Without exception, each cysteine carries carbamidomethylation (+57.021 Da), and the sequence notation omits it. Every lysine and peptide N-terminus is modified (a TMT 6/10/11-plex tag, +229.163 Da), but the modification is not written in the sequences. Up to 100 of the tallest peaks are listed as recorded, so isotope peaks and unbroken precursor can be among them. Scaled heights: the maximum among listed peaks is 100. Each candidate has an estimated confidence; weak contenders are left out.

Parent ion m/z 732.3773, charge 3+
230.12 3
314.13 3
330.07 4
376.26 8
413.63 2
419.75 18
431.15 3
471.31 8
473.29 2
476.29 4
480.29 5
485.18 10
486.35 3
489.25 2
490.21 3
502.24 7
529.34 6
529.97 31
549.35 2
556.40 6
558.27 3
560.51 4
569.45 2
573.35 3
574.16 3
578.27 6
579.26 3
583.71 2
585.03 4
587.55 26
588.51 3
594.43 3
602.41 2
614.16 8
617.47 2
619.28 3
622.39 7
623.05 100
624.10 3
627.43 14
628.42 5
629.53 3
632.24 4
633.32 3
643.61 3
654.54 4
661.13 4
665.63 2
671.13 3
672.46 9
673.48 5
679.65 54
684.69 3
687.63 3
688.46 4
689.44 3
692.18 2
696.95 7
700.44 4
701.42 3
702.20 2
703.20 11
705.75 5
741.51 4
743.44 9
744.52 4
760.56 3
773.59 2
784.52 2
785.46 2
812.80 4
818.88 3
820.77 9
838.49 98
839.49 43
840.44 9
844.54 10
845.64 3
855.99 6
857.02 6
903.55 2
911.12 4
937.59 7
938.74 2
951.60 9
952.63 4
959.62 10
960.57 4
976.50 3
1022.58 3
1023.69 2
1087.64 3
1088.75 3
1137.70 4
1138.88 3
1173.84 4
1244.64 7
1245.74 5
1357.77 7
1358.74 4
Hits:
  VDEVATDVDALPNAAYFR (prob. 0.99)
Modified residues: only the fixed ones; Formula: C95[13C]4H152N23[15N]O32; Theoretical neutral mass: 2194.1109 Da; Precursor error: -0.4 ppm; Cleavages seen: 13 of 17; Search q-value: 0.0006; Protein: aspartate carbamoyltransferase (PECAL_1P14490, A0A8J2S825); Observed mass: 2194.110 Da
Matched peaks: y7(2+) = 419.75 | y3 = 485.18 | y3 isotope = 486.35 | b8(2+) = 529.97 | y4 = 556.40 | y10(2+) = 569.45 | b3 = 573.35 | b9(2+) = 587.55 | b10(2+) = 623.05 | y5 = 627.43 | y5 isotope = 628.42 | b4 = 672.46 | b4 isotope = 673.48 | b11(2+) = 679.65 | y6 = 741.51 | b5 = 743.44 | b5 isotope = 744.52 | b14(2+) = 820.77 | y7 = 838.49 | y7 isotope = 839.49 | b6 = 844.54 | b6 isotope = 845.64 | y8 = 951.60 | y8 isotope = 952.63 | b7 = 959.62 | b7 isotope = 960.57 | y9 = 1022.58 | y9 isotope = 1023.69 | y10 = 1137.70 | y10 isotope = 1138.88 | b10 = 1244.64 | b10 isotope = 1245.74 | b11 = 1357.77 | b11 isotope = 1358.74

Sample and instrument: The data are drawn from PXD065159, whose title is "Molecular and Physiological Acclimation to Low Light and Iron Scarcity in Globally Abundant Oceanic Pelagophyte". Species of origin: Pelagomonas calceolata. Sample details: strain: CCMP1756; material: cells; medium: Aquil synthetic seawater; mixed conditions: iron replete, deplete and resupply at high and low light, day and night, plus pooled reference; fraction: 4. Proteolysis: trypsin. Fragmentation: CID; instrument: LTQ Orbitrap Velos. Expect fragment mass errors of up to 0.5 m/z.